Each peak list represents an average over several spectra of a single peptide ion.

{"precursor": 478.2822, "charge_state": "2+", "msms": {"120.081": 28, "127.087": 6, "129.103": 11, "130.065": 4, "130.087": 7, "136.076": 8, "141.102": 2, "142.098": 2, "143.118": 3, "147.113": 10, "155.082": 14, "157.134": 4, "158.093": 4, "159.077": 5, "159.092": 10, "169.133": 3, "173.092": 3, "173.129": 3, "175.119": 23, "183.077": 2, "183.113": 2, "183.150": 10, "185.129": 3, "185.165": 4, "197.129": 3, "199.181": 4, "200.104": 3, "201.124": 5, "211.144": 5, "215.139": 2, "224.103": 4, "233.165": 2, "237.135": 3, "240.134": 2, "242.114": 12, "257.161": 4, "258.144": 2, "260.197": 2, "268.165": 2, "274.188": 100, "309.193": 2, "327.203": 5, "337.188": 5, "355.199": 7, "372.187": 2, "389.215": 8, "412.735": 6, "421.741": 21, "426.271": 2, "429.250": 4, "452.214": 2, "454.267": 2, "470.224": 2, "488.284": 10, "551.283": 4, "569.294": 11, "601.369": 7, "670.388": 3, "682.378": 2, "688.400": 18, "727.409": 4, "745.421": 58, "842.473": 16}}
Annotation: y1 +R 175.119, y2 +V 274.188, y3 +D 389.215, y4 +V 488.284, y5 +L 601.369, y6 +S 688.400, y7 +G 745.421, y8 +P 842.473, y8²⁺ 421.741, b2 +LP 211.144, b3 +G 268.165, b4 +S 355.199, b7 +LVD 682.378, y1-NH3 158.093, y2-NH3 257.161, y3-NH3 372.187, y6-H2O 670.388, y7-H2O 727.409, y8-H2O²⁺ 412.735, b4-H2O 337.188, a2 183.150, a4 327.203, int(PG-CO) 127.087, int(PG) 155.082, int(SL-CO) 173.129, int(SL-H2O) 183.113, int(SL) 201.124, int(PGS-H2O) 224.103, int(GSL-H2O) 240.134, int(PGS) 242.114, int(GSL) 258.144, int(PGSLV) 454.267, int(PGSLVD) 569.294
Suggested sequence: LPGSLVDVR
Probability correct: 99%
Not ruled out: -
Modified residues: none | Chemical formula: C42H74N12O13 | Monoisotopic mass: 954.5498 Da | Explained intensity: 73% | Cleavages seen: 8 of 8 | Protein match: Small ribosomal subunit protein bS1 (rpsA, P0AG67) | Organism: Escherichia coli

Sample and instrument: The sample material stems from Escherichia coli. Fragmentation mode: HCD.